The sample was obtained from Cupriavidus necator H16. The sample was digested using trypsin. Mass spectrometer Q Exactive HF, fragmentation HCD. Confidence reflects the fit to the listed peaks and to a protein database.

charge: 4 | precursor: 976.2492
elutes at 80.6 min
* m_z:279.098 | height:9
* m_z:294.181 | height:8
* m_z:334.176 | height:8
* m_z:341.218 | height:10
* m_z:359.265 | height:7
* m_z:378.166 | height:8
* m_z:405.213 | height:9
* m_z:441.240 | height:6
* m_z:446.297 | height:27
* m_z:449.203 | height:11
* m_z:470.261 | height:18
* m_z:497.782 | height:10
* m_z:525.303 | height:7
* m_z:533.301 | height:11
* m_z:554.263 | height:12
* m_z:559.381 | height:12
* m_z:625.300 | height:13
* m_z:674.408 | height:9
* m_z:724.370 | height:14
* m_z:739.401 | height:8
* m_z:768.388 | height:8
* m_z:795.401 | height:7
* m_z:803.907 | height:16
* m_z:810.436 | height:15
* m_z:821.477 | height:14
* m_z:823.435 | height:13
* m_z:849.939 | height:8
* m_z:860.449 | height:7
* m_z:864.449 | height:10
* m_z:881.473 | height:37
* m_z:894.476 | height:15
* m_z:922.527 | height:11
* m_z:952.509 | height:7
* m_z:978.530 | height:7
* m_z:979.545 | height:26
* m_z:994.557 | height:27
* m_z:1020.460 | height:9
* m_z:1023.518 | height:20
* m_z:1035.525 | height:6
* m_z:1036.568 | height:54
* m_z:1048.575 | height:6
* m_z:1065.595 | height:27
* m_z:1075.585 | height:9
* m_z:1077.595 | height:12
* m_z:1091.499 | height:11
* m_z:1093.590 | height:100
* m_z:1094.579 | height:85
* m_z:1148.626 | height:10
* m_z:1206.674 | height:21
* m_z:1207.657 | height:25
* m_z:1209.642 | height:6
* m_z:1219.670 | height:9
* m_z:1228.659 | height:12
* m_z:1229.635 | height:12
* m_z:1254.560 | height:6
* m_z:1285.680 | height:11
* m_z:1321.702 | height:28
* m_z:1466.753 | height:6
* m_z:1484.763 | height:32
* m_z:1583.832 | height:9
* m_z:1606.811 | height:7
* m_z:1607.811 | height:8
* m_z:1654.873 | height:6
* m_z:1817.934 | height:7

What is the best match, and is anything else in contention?
  LLNEPTAAAIAYGLDNASEGIYAVYDLGGGTFDISVLK: firm, 99%

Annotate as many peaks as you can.
1093.590 -> y11, 1036.568 -> y10, 881.473 -> b9, 1484.763 -> y14, 1321.702 -> y13, 1065.595 -> b11, 446.297 -> y4, 994.557 -> b10, 979.545 -> y9, 1206.674 -> y12, 470.261 -> b4, 810.436 -> b8, 821.477 -> y7, 1228.659 -> b12, 559.381 -> y5, 449.203 -> int. YGLD, 922.527 -> y8, 1285.680 -> b13, 341.218 -> b3, 864.449 -> b9-NH3, 674.408 -> y6, 1583.832 -> y15, 405.213 -> int. IAYG, 1075.585 -> y11-H2O, 279.098 -> int. YD, 739.401 -> b7, 334.176 -> int. YGL, 378.166 -> int. VYD, 1817.934 -> y17, 525.303 -> int. PTAAAI, 359.265 -> y3, 1654.873 -> y16, 1048.575 -> b11-NH3, 1466.753 -> y14-H2O